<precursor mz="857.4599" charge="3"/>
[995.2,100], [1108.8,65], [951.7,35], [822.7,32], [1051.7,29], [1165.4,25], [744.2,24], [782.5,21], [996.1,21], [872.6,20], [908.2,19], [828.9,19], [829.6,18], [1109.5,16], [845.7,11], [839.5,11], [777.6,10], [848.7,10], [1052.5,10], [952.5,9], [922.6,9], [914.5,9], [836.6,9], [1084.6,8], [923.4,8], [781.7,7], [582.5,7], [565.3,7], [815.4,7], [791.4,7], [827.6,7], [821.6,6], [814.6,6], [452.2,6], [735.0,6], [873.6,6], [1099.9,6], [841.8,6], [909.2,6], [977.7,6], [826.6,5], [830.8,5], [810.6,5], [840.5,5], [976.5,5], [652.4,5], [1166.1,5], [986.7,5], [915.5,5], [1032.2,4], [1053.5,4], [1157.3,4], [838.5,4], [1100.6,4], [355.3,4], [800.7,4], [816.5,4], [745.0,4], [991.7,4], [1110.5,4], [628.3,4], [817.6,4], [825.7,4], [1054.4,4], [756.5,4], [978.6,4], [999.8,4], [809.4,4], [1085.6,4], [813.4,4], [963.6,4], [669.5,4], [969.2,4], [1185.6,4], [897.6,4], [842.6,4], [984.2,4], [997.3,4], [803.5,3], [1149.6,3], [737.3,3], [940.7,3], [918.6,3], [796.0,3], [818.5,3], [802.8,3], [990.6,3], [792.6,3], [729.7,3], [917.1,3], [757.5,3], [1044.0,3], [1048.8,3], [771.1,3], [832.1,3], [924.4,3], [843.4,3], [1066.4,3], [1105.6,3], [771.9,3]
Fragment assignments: y5 = 628.3, y13(2+) = 744.2, y15(2+) = 828.9, y17(2+) = 908.2, y18(2+) = 951.7, y19(2+) = 995.2, y20(2+) = 1051.7, y21(2+) = 1108.8, y22(2+) = 1165.4, b4 = 355.3, b7 = 669.5, b8 = 756.5, b9 = 827.6, b10 = 914.5, b12 = 1084.6, b19(2+) = 922.6, b10 isotope = 915.5, b12 isotope = 1085.6
ID: GAIINLSSASGIHPTPLLTVYSAC(cam)K
Conf.: 99%
Could also be: none
Mods: carbamidomethylation on C24; Molecular formula: C114H188N30O35S; Precursor error: +0.2 ppm; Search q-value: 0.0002; Precursor neutral mass: 2569.358 Da

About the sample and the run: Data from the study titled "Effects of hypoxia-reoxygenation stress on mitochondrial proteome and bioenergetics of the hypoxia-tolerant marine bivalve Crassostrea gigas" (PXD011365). Species sampled: Magallana gigas. Sample details: material: gill mitochondria; extract: phosphoprotein-enriched mitochondrial proteins. The peptides come from proteins digested with trypsin. Peptides were fragmented with CID. Expect fragment mass errors of up to 0.5 m/z.